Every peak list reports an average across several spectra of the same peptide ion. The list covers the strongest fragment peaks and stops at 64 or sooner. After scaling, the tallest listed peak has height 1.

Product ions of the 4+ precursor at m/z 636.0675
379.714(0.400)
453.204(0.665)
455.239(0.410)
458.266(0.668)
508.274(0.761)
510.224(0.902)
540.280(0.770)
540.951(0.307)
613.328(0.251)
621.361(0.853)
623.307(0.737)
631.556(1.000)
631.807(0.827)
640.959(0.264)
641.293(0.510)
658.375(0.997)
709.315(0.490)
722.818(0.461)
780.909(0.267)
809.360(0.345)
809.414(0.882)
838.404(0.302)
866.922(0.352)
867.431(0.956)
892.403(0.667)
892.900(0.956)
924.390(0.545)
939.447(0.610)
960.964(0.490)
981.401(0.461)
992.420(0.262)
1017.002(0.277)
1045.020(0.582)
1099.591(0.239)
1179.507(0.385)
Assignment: HDSIGLGEDGPTHQPIEHLVSFR
Confidence in the match: 99%
Competing matches: none
PTMs: none
Elemental formula: C111H169N33O36
Theoretical neutral mass: 2540.2408 Da
Intensity explained: 66%
Cleavages seen: 12 of 22
Taxon: Zea mays
Order not shown by the fragments: H1-I4, G7-E8, P11-T12, P15-E17, V20-R23
Ions assigned: {"y6++": 379.714, "b4": 453.204, "y4": 508.274, "b5": 510.224, "y10++": 613.328, "y5": 621.361, "b6": 623.307, "prec-H2O++++": 631.556, "prec-NH3++++": 631.807, "b18+++": 640.959, "b18+++ iso1": 641.293, "b14++": 722.818, "y13++": 780.909, "b8": 809.360, "y14++": 809.414, "y15++": 866.922, "b17++": 892.403, "b17++ iso1": 892.900, "b9": 924.390, "b10": 981.401, "y19++": 1045.020, "b12": 1179.507}

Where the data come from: Sample source (organism): Zea mays. The experiment used CID for fragmentation.